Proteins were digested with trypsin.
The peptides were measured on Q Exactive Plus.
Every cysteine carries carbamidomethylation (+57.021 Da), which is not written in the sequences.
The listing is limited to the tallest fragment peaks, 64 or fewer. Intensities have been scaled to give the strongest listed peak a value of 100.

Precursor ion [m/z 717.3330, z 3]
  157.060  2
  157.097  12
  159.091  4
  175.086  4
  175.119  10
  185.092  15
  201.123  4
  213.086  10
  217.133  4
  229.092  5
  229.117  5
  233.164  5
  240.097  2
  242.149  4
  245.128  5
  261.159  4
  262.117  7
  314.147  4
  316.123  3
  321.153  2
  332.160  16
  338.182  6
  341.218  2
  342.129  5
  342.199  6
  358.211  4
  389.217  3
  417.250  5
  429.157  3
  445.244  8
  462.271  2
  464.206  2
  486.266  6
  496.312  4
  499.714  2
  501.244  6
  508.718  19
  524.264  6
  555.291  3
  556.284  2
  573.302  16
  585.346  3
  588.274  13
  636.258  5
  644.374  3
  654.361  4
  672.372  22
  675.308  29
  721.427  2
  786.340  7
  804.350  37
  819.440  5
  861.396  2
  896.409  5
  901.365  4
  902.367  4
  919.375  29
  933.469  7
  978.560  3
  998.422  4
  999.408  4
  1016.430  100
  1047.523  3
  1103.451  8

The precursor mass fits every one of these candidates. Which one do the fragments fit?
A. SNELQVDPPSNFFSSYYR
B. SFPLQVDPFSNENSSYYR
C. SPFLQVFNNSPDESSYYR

Final answer: C, SPFLQVFNNSPDESSYYR. Per candidate, the matched b and y ions number 5 for A, 9 for B and 17 for C.

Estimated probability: 99%
Fragment matches:
1016.430  y8
804.350  y6
919.375  y7
675.308  y5
672.372  b6
508.718  y8++
332.160  b3
573.302  b5
185.092  b2
588.274  y4
157.097  a2
213.086  PD internal
175.119  y1
445.244  b4
1103.451  y9
262.117  FN internal
786.340  y6-H2O
338.182  y2
501.244  y3
342.129  PDE internal
229.092  NN internal
819.440  b7
245.128  PF internal
233.164  FL-CO internal
417.250  a4
242.149  LQ internal
217.133  PF-CO internal
998.422  y8-H2O
358.211  PFL internal
314.147  b3-H2O
999.408  y8-NH3
654.361  b6-H2O
261.159  FL internal
901.365  y7-H2O
644.374  a6
555.291  b5-H2O
1047.523  b9
316.123  NNS internal
389.217  FLQ internal
341.218  LQV internal
321.153  y2-NH3
499.714  y8-H2O++